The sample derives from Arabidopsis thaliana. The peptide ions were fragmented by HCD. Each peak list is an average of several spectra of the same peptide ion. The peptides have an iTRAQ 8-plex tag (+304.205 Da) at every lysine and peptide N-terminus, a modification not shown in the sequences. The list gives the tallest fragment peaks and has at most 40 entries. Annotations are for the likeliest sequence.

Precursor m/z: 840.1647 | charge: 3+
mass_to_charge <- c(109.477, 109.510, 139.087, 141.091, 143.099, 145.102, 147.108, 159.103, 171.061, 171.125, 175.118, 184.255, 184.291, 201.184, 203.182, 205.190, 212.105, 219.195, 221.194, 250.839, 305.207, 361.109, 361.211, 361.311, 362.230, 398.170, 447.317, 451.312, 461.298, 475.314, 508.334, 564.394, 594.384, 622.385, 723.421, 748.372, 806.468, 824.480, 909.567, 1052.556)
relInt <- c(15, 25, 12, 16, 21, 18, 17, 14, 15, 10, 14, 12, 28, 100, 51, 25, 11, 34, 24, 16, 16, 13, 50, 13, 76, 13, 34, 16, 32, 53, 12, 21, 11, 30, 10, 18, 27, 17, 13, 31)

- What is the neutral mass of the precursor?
  Computed: 2517.472 Da. Method: (m/z − 1.00728) × 3.

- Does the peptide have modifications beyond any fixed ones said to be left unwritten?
  Nope.

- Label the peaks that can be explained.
  305.207 -> tag ion, 362.230 -> b1, 447.317 -> a2, 451.312 -> y1, 475.314 -> b2, 508.334 -> y2, 594.384 -> a3, 622.385 -> b3, 723.421 -> b4, 806.468 -> b5-H2O, 824.480 -> b5, 1052.556 -> y8

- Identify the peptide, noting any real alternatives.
  #1 GIFTTLPKPGGGEFGK, probability 99%

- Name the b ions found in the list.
  b1, b2, b3, b4 and b5.

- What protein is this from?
  Aconitate hydratase 3, mitochondrial (ACO3, Q9SIB9), residues 101 to 116.